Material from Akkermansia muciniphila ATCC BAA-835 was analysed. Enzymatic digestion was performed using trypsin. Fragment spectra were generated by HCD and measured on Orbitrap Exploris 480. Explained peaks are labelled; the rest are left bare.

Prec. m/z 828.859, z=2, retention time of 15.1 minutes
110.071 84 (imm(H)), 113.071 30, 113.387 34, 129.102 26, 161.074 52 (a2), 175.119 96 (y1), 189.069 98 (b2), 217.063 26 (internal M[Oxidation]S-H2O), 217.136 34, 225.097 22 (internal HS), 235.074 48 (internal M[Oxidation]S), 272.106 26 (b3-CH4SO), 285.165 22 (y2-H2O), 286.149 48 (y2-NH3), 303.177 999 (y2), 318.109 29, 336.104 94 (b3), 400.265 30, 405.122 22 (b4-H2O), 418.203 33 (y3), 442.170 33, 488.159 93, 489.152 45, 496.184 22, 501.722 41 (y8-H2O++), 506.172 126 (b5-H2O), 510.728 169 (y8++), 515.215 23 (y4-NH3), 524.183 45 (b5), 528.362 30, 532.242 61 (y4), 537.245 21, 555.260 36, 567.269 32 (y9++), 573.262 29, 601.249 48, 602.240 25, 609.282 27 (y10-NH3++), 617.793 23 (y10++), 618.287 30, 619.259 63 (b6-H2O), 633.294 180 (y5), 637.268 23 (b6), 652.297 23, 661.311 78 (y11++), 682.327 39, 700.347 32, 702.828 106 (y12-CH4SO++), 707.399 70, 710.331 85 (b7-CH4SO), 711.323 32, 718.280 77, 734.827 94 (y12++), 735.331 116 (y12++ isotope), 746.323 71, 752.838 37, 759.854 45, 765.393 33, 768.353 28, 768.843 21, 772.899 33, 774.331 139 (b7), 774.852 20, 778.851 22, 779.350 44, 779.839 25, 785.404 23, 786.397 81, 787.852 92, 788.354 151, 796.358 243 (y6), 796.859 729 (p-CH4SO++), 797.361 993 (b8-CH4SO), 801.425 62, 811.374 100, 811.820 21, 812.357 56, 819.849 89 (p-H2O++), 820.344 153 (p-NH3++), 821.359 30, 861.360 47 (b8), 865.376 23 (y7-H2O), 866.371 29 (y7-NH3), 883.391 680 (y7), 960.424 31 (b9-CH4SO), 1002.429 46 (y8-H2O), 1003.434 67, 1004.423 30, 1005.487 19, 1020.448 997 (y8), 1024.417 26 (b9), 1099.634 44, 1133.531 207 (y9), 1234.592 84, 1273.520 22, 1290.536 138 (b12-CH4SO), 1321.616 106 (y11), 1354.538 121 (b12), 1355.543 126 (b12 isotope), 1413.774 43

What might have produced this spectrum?
GMM[Oxidation]STIHSYTNDQR, probability 99%